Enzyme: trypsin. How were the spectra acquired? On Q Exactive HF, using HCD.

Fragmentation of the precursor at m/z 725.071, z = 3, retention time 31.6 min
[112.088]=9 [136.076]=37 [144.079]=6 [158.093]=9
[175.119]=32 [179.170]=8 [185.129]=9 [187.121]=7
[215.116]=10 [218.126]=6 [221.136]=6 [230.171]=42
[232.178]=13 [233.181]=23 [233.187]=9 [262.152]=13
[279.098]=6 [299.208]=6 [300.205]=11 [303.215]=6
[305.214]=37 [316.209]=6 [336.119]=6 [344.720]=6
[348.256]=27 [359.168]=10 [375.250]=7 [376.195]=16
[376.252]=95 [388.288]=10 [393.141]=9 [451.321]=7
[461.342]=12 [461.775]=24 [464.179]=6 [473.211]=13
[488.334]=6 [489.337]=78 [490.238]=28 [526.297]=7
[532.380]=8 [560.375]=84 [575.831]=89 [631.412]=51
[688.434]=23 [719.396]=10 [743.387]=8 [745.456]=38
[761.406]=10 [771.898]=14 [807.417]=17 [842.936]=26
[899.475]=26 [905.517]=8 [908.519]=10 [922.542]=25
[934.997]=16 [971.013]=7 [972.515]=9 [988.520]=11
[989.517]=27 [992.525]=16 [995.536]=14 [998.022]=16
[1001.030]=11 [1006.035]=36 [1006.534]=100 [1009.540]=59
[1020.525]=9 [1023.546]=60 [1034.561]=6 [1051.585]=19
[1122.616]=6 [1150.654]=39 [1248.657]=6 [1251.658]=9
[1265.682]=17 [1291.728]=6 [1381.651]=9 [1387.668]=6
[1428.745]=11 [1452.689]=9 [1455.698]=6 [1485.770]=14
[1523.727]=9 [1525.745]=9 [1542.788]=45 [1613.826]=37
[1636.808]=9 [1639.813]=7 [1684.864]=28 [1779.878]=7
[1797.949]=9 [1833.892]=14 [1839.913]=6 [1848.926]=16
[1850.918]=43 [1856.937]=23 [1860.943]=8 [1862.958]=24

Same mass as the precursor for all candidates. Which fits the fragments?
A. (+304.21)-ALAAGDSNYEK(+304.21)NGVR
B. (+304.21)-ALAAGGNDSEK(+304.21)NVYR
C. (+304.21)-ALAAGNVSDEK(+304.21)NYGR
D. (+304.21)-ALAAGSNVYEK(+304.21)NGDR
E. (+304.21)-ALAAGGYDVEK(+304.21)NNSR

Answer: E, (+304.21)-ALAAGGYDVEK(+304.21)NNSR. b and y ions matched: 16 for A, 18 for B, 16 for C, 16 for D and 32 for E.

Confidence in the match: near certain, 99%
Annotation: 112.088: immonium R-NH3, 136.076: immonium Y, 158.093: y1-NH3, 175.119: y1, 185.129: int. LA, 262.152: y2, 279.098: int. YD, 305.214: intact tag, 336.119: int. GYD, 348.256: a1, 359.168: y3-NH3, 376.195: y3, 376.252: b1, 393.141: int. GGYD, 461.342: a2, 461.775: y5++, 473.211: y4-NH3, 489.337: b2, 490.238: y4, 526.297: y6++, 532.380: a3, 560.375: b3, 575.831: y7++, 631.412: b4, 688.434: b5, 719.396: precursor-NH3+++, 743.387: y10++, 745.456: b6, 771.898: y11++, 807.417: y12++, 842.936: y13++, 899.475: y14++, 905.517: y5-NH3, 908.519: b7, 922.542: y5, 1023.546: b8, 1034.561: y6-NH3, 1051.585: y6, 1122.616: b9, 1150.654: y7, 1248.657: y8-NH3, 1251.658: b10, 1265.682: y8, 1428.745: y9, 1485.770: y10, 1542.788: y11, 1613.826: y12, 1684.864: y13, 1797.949: y14